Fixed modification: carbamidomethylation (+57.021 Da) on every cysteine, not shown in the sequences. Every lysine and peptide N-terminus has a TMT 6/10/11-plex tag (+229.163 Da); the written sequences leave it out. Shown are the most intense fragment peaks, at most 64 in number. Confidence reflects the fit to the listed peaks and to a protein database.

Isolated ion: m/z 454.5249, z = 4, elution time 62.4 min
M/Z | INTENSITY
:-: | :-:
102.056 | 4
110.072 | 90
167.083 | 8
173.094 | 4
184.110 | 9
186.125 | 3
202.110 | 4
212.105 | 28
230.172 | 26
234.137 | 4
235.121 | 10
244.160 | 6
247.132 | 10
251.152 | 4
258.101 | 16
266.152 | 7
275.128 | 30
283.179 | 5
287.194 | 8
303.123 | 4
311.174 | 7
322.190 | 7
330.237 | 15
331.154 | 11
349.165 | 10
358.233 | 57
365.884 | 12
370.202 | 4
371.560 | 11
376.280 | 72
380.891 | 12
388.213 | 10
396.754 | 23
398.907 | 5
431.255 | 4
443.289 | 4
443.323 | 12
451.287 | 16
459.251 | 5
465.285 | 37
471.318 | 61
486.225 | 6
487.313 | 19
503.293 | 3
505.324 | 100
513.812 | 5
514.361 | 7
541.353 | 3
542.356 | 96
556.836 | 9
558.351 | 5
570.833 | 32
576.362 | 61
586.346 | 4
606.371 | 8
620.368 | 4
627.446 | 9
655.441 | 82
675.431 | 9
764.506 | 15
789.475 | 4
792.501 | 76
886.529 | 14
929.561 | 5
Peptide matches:
1. GAIAIHHPNVAEK, probability 0.99
Modifications: only the fixed ones; Elemental formula: C76[13C]8H137N21[15N]2O21; Monoisotopic mass: 1814.0568 Da; Precursor error: +7.5 ppm; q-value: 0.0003; Source protein: Protease 1 (P15636); Protein positions: 348-360; Protein's organism: Achromobacter lyticus; Termini: one end was not made by the enzyme; Order not fixed by the main ion series: none
Assigned peaks: imm E (102.06), imm H (110.07), int(PN-CO) (184.11), int(PN) (212.11), cleaved tag (230.17), int(HP) (235.12), y2-H2O 2+ (244.16), int(HH-CO) (247.13), int(IH) (251.15), int(HH) (275.13), b1 (287.19), int(PNV) (311.17), int(AIH) (322.19), a2 (330.24), int(HPN) (349.17), b2 (358.23), y1 (376.28), b9 3+ (380.89), int(IHH) (388.21), b6 2+ (396.75), a3 (443.32), int(AIHH) (459.25), b7 2+ (465.29), b3 (471.32), int(HHPN) (486.23), y2-H2O (487.31), y7-H2O 2+ (503.29), y2 (505.32), b8 2+ (513.81), a4 (514.36), b4 (542.36), y3-H2O (558.35), b9 2+ (570.83), y3 (576.36), b10 2+ (620.37), a5 (627.45), b5 (655.44), y4 (675.43), a6 (764.51), y5 (789.48), b6 (792.50), y6 (886.53), b7 (929.56)

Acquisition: Sample source (organism): Desulfitobacterium hafniense DCB-2. Recorded for this sample: strain: DCB-2; material: cells; extract: OFF-Gel peptide fraction; fraction: 10. Proteins were digested with trypsin. Acquisition: HCD on Orbitrap Fusion Lumos.